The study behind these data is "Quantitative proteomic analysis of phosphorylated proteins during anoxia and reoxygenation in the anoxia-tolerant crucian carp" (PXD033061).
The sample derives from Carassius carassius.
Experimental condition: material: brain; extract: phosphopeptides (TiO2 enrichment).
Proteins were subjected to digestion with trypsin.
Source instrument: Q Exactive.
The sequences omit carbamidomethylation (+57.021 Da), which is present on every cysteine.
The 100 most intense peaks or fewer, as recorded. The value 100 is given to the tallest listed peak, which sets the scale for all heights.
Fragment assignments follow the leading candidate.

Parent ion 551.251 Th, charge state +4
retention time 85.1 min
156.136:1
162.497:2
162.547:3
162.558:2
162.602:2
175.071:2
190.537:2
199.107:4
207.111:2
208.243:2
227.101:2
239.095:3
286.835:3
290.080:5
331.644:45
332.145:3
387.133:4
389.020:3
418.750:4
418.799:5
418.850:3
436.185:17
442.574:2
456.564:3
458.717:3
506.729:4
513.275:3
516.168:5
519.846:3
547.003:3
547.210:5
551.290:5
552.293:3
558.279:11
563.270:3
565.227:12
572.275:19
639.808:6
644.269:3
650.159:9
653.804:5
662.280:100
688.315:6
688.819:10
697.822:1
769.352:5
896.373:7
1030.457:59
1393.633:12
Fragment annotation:
  436.19 y3 +CEK
  565.23 y4 +E
  662.28 y5 +P
  331.64 y5^2
  896.37 y7 +SF
  769.35 b7
  458.72 b8^2 +F
  1030.46 b9 +N
  572.28 b10^2 +L
  653.80 b11^2 +Y
  1393.63 b12 +S
  547.21 y4-H2O
  644.27 y5-H2O
  506.73 b9-H2O^2
  563.27 b10-H2O^2
  688.32 b12-H2O^2
  175.07 a2
  199.11 int(PE-CO)
  227.10 int(PE)
  290.08 int(EC)
  387.13 int(PEC)
  332.15 y5^2 isotope
Potential peptides: {"DSDKSVHFNLYSFPECEK": "confident, 99%"}
Chemical formula: C97H140N24O33S; Neutral mass: 2200.975 Da; Stretches of unproven order: D1-H7, C16-K18